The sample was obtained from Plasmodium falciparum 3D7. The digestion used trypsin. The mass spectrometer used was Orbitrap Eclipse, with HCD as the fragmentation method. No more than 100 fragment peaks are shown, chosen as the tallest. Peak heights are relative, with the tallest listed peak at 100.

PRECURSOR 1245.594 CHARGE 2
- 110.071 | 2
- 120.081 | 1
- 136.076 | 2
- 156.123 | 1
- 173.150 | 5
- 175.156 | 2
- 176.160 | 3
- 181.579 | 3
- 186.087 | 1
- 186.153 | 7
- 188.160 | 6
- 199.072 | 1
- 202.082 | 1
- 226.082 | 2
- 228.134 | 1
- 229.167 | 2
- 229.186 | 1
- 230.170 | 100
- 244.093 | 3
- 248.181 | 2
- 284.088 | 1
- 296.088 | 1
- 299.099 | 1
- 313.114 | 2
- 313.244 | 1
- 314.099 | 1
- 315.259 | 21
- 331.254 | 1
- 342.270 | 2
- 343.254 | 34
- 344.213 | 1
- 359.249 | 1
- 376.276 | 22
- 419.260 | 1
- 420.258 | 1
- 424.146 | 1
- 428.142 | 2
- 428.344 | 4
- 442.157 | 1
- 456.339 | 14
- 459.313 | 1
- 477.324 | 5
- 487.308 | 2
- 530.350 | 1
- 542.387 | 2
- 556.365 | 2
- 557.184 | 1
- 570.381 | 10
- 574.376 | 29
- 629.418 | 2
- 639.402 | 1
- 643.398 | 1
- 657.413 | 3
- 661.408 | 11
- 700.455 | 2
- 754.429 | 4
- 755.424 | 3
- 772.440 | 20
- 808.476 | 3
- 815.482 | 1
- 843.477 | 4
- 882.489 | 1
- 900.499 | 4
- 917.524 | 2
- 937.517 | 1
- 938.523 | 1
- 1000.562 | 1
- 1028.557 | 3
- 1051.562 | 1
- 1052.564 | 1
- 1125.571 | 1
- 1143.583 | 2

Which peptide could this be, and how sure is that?
(+229.16)-LLNSDAGQDS(+79.97)ENEFSPTK(+229.16)
Reliability: 99%
Could also be: -

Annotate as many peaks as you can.
120.081 imm. F
186.087 internal-GQ
202.082 internal-NS
228.134 internal-LN
230.170 cleaved tag
244.093 internal-QD
315.259 a1
343.254 b1
359.249 y1-NH3
376.276 y1
428.344 a2
456.339 b2
459.313 y2-H2O
477.324 y2
542.387 a3
556.365 y3-H2O
570.381 b3
574.376 y3
629.418 a4
639.402 b4-H2O
643.398 y4-H2O
657.413 b4
661.408 y4
754.429 b5-H2O
772.440 b5
808.476 y5
815.482 a6
843.477 b6
882.489 b7-H2O
900.499 b7
937.517 y6
938.523 y6 isotope
1000.562 a8
1028.557 b8
1051.562 y7
1052.564 y7 isotope
1125.571 b9-H2O
1143.583 b9

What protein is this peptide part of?
AP2 domain transcription factor AP2-I (PF3D7_1007700, Q8IJW6), residues 904 to 921.

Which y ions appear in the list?
y1, y2, y3, y4, y5, y6 and y7.